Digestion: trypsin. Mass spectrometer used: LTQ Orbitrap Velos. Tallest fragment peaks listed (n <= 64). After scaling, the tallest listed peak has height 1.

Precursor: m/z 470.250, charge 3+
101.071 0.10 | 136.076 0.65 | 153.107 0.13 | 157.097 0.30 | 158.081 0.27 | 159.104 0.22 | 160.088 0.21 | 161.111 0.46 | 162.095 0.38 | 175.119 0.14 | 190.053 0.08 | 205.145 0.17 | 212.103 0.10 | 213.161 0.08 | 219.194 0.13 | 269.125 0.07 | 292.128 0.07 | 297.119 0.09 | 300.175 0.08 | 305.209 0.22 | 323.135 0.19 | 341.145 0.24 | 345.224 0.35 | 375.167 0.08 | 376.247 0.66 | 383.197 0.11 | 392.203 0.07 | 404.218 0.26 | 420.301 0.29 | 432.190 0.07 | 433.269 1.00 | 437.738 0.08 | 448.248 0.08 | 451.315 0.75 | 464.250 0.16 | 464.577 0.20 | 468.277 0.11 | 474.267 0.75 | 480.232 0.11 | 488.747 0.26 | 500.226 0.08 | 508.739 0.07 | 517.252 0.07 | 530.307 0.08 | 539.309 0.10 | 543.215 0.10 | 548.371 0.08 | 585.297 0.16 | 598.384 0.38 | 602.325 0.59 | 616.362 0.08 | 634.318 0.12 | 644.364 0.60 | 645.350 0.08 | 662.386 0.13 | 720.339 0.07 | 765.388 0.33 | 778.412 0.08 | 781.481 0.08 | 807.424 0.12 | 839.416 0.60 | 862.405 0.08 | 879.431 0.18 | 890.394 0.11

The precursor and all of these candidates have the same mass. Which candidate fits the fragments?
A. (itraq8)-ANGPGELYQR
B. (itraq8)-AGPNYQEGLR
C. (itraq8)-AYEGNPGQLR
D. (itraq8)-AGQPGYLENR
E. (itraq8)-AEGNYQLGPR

Candidate B. The number of matched b and y ions is 6 for A, 13 for B, 5 for C, 5 for D and 4 for E.

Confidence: near certain, 99%
Explained peaks: imm Q (101.071); imm Y (136.076); y1 (175.119); int. PN (212.103); int. GPN (269.125); int. YQ (292.128); y3 (345.224); int. PNY (375.167); b1 (376.247); y6^2+ (383.197); int. GPNY (432.190); b2 (433.269); precursor-18^3+ (464.250); precursor-17^3+ (464.577); y4 (474.267); y8-17^2+ (480.232); y8^2+ (488.747); y9-17^2+ (508.739); y9^2+ (517.252); y5-17 (585.297); y5 (602.325); b4 (644.364); y6 (765.388); b5 (807.424); y7-17 (862.405); y7 (879.431)